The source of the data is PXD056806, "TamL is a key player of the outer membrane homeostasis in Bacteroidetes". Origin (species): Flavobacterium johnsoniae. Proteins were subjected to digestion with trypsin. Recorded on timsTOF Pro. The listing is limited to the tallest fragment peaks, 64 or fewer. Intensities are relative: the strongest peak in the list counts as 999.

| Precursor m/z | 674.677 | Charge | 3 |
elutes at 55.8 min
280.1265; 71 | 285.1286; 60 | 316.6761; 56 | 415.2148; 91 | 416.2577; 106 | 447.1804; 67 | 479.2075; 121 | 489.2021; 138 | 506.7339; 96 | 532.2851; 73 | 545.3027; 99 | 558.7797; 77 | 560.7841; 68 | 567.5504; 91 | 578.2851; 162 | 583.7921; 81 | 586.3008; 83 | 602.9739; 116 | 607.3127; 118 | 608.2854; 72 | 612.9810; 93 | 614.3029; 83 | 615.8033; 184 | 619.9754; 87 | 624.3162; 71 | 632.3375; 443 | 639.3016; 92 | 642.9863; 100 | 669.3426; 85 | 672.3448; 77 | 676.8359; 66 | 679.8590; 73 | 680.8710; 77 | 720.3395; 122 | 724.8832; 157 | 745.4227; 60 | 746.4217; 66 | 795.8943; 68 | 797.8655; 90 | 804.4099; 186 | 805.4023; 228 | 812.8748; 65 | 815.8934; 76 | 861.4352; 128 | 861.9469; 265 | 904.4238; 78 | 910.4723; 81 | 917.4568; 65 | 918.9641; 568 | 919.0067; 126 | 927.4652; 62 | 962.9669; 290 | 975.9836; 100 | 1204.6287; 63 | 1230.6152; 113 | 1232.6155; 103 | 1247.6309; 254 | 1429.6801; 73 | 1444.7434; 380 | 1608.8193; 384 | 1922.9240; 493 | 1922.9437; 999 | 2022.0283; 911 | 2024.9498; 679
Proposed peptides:
1) VSDLYS(-18.01)KPYNQISEQLR 0.85
Modified residues: dehydration on S6
Molecular formula: C90H140N24O29
Theoretical neutral mass: 2021.0218 Da
Intensity explained: 42%
Backbone bonds with an ion: 8 of 16
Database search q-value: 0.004
Neutral mass: 2021.009 Da
Order not shown by the fragments: S2-L4, S6-K7, P8-Q11, Q15-R17
Assignments: y5^2+ (316.6761); b4 (415.2148); y3 (416.2577); SDLY internal (479.2075); y4 (545.3027); b5 (578.2851); y10-NH3^2+ (615.8033); y10^2+ (624.3162); y5 (632.3375); b11^2+ (639.3016); y11-NH3^2+ (679.8590); y6 (745.4227); y13-NH3^2+ (795.8943); y13^2+ (804.4099); y10-NH3 (1230.6152); y10 (1247.6309); y12 (1444.7434); y16 (1922.9437); prec (2022.0283)